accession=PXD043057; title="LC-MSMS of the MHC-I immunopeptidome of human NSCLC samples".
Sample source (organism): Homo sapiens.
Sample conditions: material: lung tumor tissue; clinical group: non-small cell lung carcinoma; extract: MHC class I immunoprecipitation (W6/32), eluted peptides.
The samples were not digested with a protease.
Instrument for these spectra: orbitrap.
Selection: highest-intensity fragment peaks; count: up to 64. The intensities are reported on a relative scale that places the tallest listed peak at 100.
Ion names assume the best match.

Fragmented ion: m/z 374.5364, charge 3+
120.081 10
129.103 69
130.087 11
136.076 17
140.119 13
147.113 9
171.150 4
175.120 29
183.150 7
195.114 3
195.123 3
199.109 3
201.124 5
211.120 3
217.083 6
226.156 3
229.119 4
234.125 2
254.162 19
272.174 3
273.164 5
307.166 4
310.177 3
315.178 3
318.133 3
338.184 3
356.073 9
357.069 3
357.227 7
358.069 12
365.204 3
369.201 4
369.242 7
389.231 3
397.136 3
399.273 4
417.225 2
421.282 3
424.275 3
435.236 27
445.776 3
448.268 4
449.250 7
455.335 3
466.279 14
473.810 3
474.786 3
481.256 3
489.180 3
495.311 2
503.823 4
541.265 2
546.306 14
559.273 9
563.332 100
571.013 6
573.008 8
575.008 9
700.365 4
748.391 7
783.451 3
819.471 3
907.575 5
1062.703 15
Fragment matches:
  563.332 y4
  129.103 y1-H2O
  136.076 Imm-Y
  466.279 y3
  546.306 y4-NH3
  130.087 y1-NH3
  559.273 b5
  147.113 y1
  449.250 y3-NH3
  448.268 y3-H2O
  310.177 y2
  541.265 b5-H2O
  417.225 PRY internal
Sequence: KVESDPRYK
Probability: 99%
Not ruled out: nothing close
Elemental formula: C49H80N14O16 | Intensity explained: 46% | Backbone bonds with an ion: 4 of 8 | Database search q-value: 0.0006 | Species: Homo sapiens | Order taken from the database: K1-D5